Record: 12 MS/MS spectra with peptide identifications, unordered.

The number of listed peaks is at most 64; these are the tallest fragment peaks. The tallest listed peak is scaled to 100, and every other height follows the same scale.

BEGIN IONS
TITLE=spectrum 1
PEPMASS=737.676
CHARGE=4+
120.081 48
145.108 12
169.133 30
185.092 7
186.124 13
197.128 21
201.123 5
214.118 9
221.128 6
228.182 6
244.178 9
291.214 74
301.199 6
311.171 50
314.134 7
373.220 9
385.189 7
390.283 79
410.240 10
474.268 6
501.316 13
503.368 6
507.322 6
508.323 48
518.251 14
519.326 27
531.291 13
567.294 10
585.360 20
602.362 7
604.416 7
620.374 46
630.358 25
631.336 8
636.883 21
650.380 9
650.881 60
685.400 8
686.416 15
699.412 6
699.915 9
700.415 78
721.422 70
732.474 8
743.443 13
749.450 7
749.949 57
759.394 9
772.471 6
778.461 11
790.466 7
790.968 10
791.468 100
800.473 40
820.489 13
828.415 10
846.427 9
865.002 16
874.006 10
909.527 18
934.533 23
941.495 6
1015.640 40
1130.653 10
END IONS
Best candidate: [iTRAQ4plex]-VETGVLK[iTRAQ4plex]PGMVVTFAPVNVTTEVK[iTRAQ4plex], 0.99
Chemical formula: C126[13C]9H227N30[15N]3O37S
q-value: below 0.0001
Labelled peaks: 120.081 F immonium; 145.108 intact tag; 169.133 int(PV-CO); 186.124 int(VN-CO); 197.128 int(PV); 201.123 int(VT); 214.118 int(VN); 244.178 b1; 291.214 y1; 311.171 int(PVN); 373.220 b2; 385.189 int(PGMV); 390.283 y2; 410.240 int(PVNV); 474.268 b3; 501.316 y3-H2O; 508.323 b7++; 519.326 y3; 531.291 b4; 585.360 b9++; 602.362 y4-H2O; 620.374 y4; 630.358 b5; 650.881 b10++; 700.415 b11++; 721.422 y5; 743.443 b6; 749.949 b12++; 791.468 b13-H2O++; 800.473 b13++; 820.489 y6; 865.002 b14-H2O++; 874.006 b14++; 909.527 b15++; 934.533 y7; 1015.640 b7; 1130.653 y9

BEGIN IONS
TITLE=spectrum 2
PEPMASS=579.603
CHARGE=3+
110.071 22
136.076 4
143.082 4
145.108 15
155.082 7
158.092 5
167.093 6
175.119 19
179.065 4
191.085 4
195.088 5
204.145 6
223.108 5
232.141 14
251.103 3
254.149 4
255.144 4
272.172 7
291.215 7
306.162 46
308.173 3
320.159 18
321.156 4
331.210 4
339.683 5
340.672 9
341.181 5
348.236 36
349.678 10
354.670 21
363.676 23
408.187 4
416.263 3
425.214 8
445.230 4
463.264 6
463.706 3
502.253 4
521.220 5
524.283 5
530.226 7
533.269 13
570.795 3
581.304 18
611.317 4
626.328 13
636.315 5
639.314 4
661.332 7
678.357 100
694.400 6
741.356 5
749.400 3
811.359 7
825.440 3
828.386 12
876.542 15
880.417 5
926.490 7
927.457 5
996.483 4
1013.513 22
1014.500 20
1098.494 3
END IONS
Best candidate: [iTRAQ4plex]-YHGHSMSDPGVSYR, 0.99
Chemical formula: C72[13C]3H109N22[15N]O23S
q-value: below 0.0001
Labelled peaks: 110.071 H immonium; 136.076 Y immonium; 145.108 intact tag; 155.082 int(PG); 158.092 y1-NH3; 167.093 int(HG-CO); 175.119 y1; 195.088 int(HG); 223.108 int(SY-CO); 251.103 int(SY); 254.149 int(PGV); 308.173 b1; 320.159 b4++; 321.156 y2-NH3; 339.683 y6++; 341.181 int(PGVS); 354.670 b5-H2O++; 363.676 b5++; 408.187 y3-NH3; 425.214 y3; 445.230 b2; 463.706 b7-H2O++; 502.253 b3; 521.220 b8-H2O++; 524.283 y4; 530.226 b8++; 581.304 y5; 611.317 a4; 639.314 b4; 661.332 y6-NH3; 678.357 y6; 880.417 y8; 1098.494 y10

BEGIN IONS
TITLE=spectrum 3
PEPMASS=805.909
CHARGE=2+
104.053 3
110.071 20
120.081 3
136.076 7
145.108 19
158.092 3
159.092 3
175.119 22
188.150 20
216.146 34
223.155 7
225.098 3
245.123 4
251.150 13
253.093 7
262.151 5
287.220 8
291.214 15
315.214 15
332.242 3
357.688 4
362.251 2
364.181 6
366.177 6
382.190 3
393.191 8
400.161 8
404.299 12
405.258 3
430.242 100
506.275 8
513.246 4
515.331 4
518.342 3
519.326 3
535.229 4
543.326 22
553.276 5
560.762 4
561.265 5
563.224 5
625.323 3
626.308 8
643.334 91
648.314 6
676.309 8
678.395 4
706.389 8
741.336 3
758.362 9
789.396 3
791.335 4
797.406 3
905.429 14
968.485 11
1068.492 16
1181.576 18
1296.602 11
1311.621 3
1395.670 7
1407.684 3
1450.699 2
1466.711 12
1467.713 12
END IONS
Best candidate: [iTRAQ4plex]-AVDLYFDHLMSR, 0.99
Chemical formula: C70[13C]3H111N18[15N]O20S
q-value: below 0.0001
Labelled peaks: 104.053 M immonium; 110.071 H immonium; 120.081 F immonium; 136.076 Y immonium; 145.108 intact tag; 158.092 y1-NH3; 175.119 y1; 188.150 a1; 216.146 b1; 223.155 int(HL-CO); 225.098 int(DH-CO); 245.123 y2-NH3; 251.150 int(HL); 253.093 int(DH); 262.151 y2; 287.220 a2; 315.214 b2; 366.177 int(DHL); 382.190 int(HLM); 393.191 y3; 400.161 int(FDH); 430.242 b3; 506.275 y4; 513.246 int(FDHL); 515.331 a4; 543.326 b4; 553.276 b8++; 563.224 int(YFDH); 625.323 y5-H2O; 626.308 y5-NH3; 643.334 y5; 678.395 a5; 706.389 b5; 741.336 y6-NH3; 758.362 y6; 905.429 y7; 968.485 b7; 1068.492 y8; 1181.576 y9; 1296.602 y10; 1395.670 y11

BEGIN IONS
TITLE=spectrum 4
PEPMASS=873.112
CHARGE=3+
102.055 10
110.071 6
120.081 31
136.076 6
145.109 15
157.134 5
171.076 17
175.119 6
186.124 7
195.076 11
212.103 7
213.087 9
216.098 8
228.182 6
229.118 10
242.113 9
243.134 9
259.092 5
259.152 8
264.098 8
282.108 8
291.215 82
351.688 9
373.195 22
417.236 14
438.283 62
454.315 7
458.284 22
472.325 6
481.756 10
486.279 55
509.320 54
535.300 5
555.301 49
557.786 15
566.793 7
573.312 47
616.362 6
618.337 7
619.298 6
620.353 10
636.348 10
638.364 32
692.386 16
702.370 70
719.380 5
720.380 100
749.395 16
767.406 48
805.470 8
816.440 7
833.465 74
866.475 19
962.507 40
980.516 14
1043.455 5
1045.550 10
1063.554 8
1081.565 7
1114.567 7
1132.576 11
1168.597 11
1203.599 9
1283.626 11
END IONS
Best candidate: [iTRAQ4plex]-NNLSFIETSALDSTNVEEAFK[iTRAQ4plex], 0.99
Chemical formula: C109[13C]6H181N27[15N]2O40
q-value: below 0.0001
Labelled peaks: 102.055 E immonium; 120.081 F immonium; 145.109 intact tag; 216.098 int(TN); 229.118 int(LD); 243.134 int(IE); 259.092 int(EE); 259.152 b1; 291.215 y1; 373.195 b2; 438.283 y2; 458.284 a3; 481.756 y7-H2O++; 486.279 b3; 509.320 y3; 555.301 b4-H2O; 573.312 b4; 620.353 y4-H2O; 638.364 y4; 692.386 a5; 702.370 b5-H2O; 720.380 b5; 749.395 y5-H2O; 767.406 y5; 805.470 a6; 816.440 b6-NH3; 833.465 b6; 866.475 y6; 962.507 b7; 980.516 y7; 1045.550 b8-H2O; 1063.554 b8; 1081.565 y8; 1114.567 y19-NH3++; 1132.576 b9-H2O; 1168.597 y9; 1283.626 y10

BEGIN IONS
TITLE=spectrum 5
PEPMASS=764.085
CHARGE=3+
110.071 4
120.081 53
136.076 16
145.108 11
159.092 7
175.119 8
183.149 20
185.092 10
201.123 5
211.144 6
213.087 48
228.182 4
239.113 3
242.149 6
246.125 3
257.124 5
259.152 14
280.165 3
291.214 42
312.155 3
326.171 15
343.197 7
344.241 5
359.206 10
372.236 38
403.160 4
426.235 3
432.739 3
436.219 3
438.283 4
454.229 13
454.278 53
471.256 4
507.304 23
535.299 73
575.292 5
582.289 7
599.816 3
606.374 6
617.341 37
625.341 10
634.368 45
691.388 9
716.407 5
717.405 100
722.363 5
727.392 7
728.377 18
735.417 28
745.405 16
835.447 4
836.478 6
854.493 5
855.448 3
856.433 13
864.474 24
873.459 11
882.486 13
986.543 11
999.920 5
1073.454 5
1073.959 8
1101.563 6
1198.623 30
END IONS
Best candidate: [iTRAQ4plex]-NLYVTFPIPDLQQYYK[iTRAQ4plex], 0.99
Chemical formula: C105[13C]6H164N22[15N]2O28
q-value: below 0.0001
Labelled peaks: 120.081 F immonium; 136.076 Y immonium; 145.108 intact tag; 183.149 int(PI-CO); 185.092 int(PD-CO); 201.123 int(VT); 211.144 int(PI); 213.087 int(PD); 242.149 int(LQ); 257.124 int(QQ); 259.152 b1; 291.214 y1; 326.171 int(IPD); 344.241 a2; 372.236 b2; 454.229 int(PDLQ); 454.278 y2; 507.304 a3; 535.299 b3; 582.289 int(PDLQQ); 599.816 y8++; 606.374 a4; 617.341 y3; 634.368 b4; 717.405 b5-H2O; 727.392 y4-H2O; 728.377 y4-NH3; 735.417 b5; 745.405 y4; 854.493 a6; 856.433 y5-NH3; 864.474 b6-H2O; 873.459 y5; 882.486 b6; 986.543 y6; 1101.563 y7; 1198.623 y8

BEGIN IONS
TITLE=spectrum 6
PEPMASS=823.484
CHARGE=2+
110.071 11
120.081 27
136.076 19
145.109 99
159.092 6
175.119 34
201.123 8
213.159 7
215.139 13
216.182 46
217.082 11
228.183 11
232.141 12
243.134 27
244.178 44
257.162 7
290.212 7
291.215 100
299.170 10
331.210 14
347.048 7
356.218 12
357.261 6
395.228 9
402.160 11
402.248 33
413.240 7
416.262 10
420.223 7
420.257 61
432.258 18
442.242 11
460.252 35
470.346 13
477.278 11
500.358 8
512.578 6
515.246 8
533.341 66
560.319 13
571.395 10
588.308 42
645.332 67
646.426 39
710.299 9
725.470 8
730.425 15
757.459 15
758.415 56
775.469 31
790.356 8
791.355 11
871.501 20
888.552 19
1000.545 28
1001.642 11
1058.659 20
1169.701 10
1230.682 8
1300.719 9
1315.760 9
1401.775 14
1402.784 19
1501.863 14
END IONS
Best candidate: [iTRAQ4plex]-VSEQGLIEILEK[iTRAQ4plex], 0.99
Chemical formula: C68[13C]6H128N16[15N]2O23
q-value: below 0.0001
Labelled peaks: 145.109 intact tag; 215.139 int(IE-CO); 216.182 a1; 217.082 int(SE); 243.134 int(IE); 244.178 b1; 291.215 y1; 299.170 int(QGL); 331.210 b2; 356.218 int(LIE); 402.160 int(SEQG); 402.248 y2-H2O; 413.240 int(GLIE); 420.257 y2; 432.258 a3; 442.242 b3-H2O; 460.252 b3; 533.341 y3; 560.319 a4; 588.308 b4; 645.332 b5; 646.426 y4; 730.425 a6; 757.459 y5-H2O; 758.415 b6; 775.469 y5; 871.501 b7; 888.552 y6; 1000.545 b8; 1001.642 y7; 1058.659 y8; 1169.701 y9-NH3; 1315.760 y10; 1402.784 y11

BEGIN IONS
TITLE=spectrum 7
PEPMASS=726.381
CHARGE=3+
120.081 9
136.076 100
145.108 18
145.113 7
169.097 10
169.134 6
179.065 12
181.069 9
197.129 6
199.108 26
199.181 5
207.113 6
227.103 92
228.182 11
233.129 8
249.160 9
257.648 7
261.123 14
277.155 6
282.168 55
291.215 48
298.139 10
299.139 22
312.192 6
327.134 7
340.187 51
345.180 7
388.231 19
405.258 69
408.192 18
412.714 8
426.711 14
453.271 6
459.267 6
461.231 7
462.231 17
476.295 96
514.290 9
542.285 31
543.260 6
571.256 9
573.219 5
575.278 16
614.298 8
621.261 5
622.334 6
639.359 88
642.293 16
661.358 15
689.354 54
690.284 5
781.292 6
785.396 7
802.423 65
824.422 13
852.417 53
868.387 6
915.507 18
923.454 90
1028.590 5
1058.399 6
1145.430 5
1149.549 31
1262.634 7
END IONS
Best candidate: [iTRAQ4plex]-HPYFYAPELLYYANK[iTRAQ4plex], 0.99
Chemical formula: C102[13C]6H149N21[15N]2O25
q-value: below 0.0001
Labelled peaks: 120.081 F immonium; 136.076 Y immonium; 145.108 intact tag; 169.097 int(AP); 199.108 int(PE-CO); 227.103 int(PE); 233.129 int(PY-CO); 249.160 int(LY-CO); 261.123 int(PY); 277.155 int(LY); 282.168 b1; 291.215 y1; 298.139 int(APE); 299.139 int(YY-CO); 327.134 int(YY); 340.187 int(PEL); 345.180 b4++; 388.231 y2-NH3; 405.258 y2; 408.192 int(PYF); 426.711 b5++; 453.271 int(PELL); 459.267 y3-NH3; 462.231 b6++; 476.295 y3; 514.290 a3; 542.285 b3; 571.256 int(PYFY); 575.278 b8++; 622.334 y4-NH3; 639.359 y4; 642.293 int(PYFYA); 661.358 a4; 689.354 b4; 785.396 y5-NH3; 802.423 y5; 824.422 a5; 852.417 b5; 915.507 y6; 923.454 b6; 1028.590 y7; 1149.549 b8; 1262.634 b9

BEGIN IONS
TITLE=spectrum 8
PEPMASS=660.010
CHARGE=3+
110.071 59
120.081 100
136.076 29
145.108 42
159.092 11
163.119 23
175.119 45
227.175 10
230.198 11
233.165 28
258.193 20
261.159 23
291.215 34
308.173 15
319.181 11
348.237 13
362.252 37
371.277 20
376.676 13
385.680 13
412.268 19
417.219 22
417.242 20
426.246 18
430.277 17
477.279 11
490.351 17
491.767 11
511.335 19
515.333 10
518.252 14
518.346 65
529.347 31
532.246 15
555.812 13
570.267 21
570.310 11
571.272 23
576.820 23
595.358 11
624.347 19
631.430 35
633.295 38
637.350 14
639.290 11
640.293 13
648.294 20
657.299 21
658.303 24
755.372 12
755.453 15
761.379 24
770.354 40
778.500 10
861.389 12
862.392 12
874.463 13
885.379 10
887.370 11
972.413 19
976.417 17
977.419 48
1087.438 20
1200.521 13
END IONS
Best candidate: [iTRAQ4plex]-ILFIFIDSDHTDNQR, 0.99
Chemical formula: C86[13C]3H136N23[15N]O27
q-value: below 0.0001
Labelled peaks: 110.071 H immonium; 120.081 F immonium; 145.108 intact tag; 175.119 y1; 230.198 a1; 233.165 int(LF-CO); 258.193 b1; 261.159 int(LF); 371.277 b2; 376.676 y6-H2O++; 385.680 y6++; 417.219 y3; 490.351 a3; 518.346 b3; 532.246 y4; 631.430 b4; 633.295 y5; 770.354 y6; 778.500 b5; 885.379 y7; 972.413 y8; 1087.438 y9; 1200.521 y10

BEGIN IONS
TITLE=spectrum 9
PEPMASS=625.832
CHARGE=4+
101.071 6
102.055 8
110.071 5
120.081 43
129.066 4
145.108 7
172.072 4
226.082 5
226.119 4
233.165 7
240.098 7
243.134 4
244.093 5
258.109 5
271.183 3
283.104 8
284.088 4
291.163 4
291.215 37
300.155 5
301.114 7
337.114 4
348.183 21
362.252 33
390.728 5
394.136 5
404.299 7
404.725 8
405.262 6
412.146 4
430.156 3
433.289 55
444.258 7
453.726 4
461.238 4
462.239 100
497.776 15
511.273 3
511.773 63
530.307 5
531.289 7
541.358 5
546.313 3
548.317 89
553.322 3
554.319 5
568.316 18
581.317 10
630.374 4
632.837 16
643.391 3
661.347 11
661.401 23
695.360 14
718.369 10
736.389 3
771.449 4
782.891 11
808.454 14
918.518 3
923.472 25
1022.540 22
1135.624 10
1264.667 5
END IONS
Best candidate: [iTRAQ4plex]-LGEHNIDVLEGNEQFINAAK[iTRAQ4plex] via the M+1 peak, 0.90
Chemical formula: C104[13C]6H175N29[15N]2O35
Labelled peaks: 101.071 Q immonium; 102.055 E immonium; 110.071 H immonium; 120.081 F immonium; 145.108 intact tag; 172.072 int(GN); 226.082 int(NE-H2O); 240.098 int(EQ-H2O); 243.134 int(LE); 244.093 int(NE); 258.109 int(EQ); 283.104 int(EGN-H2O); 291.163 b4++; 291.215 y1; 300.155 int(LEG); 301.114 int(EGN); 348.183 b5++; 362.252 y2; 404.725 b6++; 430.156 int(EGNE); 433.289 y3; 444.258 b3; 453.726 b7-NH3++; 462.239 b7++; 511.773 b8++; 530.307 y4-NH3; 553.322 a4; 568.316 b9++; 581.317 b4; 632.837 b10++; 643.391 y5-NH3; 661.347 b11++; 695.360 b5; 718.369 b12++; 782.891 b13++; 918.518 y7-NH3; 923.472 b7; 1022.540 b8; 1135.624 b9; 1264.667 b10

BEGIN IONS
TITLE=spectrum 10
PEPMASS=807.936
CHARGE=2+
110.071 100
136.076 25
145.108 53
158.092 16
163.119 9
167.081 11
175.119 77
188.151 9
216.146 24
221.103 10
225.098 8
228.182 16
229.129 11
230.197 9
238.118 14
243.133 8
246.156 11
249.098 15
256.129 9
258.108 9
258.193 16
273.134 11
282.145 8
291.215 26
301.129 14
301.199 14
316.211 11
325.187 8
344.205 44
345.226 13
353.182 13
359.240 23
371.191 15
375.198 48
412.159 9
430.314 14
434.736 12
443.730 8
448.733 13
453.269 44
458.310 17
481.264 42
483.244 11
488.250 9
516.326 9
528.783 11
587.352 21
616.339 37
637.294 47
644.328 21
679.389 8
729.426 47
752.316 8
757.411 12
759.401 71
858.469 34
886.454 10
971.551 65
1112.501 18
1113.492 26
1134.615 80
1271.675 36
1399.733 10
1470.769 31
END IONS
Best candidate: [iTRAQ4plex]-AQHYLELGAEIAR, 0.99
Chemical formula: C69[13C]3H115N20[15N]O21
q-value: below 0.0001
Labelled peaks: 110.071 H immonium; 136.076 Y immonium; 145.108 intact tag; 158.092 y1-NH3; 175.119 y1; 188.151 a1; 216.146 b1; 229.129 y2-NH3; 243.133 int(LE); 246.156 y2; 258.108 int(GAE); 273.134 int(HY-CO); 301.129 int(HY); 316.211 a2; 344.205 b2; 359.240 y3; 371.191 int(ELGA); 443.730 b6++; 453.269 a3; 481.264 b3; 528.783 b8++; 616.339 y6; 644.328 b4; 729.426 y7; 757.411 b5; 858.469 y8; 886.454 b6; 971.551 y9; 1134.615 y10; 1271.675 y11; 1399.733 y12

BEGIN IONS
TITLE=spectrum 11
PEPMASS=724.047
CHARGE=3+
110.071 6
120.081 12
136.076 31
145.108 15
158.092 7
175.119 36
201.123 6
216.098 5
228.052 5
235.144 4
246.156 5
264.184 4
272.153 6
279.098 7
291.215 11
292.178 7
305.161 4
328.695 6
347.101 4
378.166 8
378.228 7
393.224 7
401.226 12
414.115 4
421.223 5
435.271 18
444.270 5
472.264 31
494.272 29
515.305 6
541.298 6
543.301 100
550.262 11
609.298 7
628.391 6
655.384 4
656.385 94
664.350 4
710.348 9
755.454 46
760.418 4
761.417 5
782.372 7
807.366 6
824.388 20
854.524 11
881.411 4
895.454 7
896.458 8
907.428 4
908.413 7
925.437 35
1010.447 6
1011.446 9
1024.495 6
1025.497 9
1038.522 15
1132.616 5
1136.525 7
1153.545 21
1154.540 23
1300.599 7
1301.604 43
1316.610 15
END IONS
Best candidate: [iTRAQ4plex]-GAQAAIVVYDITNTDTFAR, 0.99
Chemical formula: C93[13C]3H152N25[15N]O31
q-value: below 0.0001
Labelled peaks: 120.081 F immonium; 136.076 Y immonium; 145.108 intact tag; 158.092 y1-NH3; 175.119 y1; 216.098 int(TN); 246.156 y2; 279.098 int(YD); 378.166 int(VYD); 393.224 y3; 401.226 b3; 444.270 a4; 472.264 b4; 494.272 y4; 515.305 a5; 543.301 b5; 609.298 y5; 628.391 a6; 656.385 b6; 710.348 y6; 755.454 b7; 807.366 y7-NH3; 824.388 y7; 854.524 b8; 907.428 y8-H2O; 908.413 y8-NH3; 925.437 y8; 1038.522 y9; 1132.616 b10; 1136.525 y10-NH3; 1153.545 y10; 1154.540 y10 isotope; 1316.610 y11

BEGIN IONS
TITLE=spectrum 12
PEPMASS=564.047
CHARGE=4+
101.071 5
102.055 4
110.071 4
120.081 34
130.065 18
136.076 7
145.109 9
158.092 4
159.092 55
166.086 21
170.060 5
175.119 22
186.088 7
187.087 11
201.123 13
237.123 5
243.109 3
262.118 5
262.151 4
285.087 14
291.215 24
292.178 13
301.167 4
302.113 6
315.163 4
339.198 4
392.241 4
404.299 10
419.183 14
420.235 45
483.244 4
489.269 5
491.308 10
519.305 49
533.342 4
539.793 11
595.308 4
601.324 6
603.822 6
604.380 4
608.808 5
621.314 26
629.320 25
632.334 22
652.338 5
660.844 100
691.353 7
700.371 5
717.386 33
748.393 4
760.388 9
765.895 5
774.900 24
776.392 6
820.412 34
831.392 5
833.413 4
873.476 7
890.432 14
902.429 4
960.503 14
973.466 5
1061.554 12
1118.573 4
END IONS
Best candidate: [iTRAQ4plex]-FQVWDLGGQTSIRPYWR, 0.99
Chemical formula: C103[13C]3H153N28[15N]O26
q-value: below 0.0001
Labelled peaks: 101.071 Q immonium; 120.081 F immonium; 136.076 Y immonium; 145.109 intact tag; 158.092 y1-NH3; 159.092 W immonium; 175.119 y1; 186.088 int(GQ); 201.123 int(SI); 243.109 int(GGQ); 292.178 b1; 302.113 int(WD); 392.241 a2; 420.235 b2; 489.269 y7++; 491.308 a3; 519.305 b3; 539.793 y8++; 595.308 y9-NH3++; 603.822 y9++; 621.314 y4; 632.334 y10++; 660.844 y11++; 717.386 y12++; 760.388 y5-NH3; 765.895 y13-H2O++; 774.900 y13++; 820.412 b5; 873.476 y6-NH3; 960.503 y7-NH3; 1061.554 y8-NH3

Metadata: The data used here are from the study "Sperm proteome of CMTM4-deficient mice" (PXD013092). The sample analysed here came from Mus musculus. For digestion, trypsin was used. Measured on Q Exactive.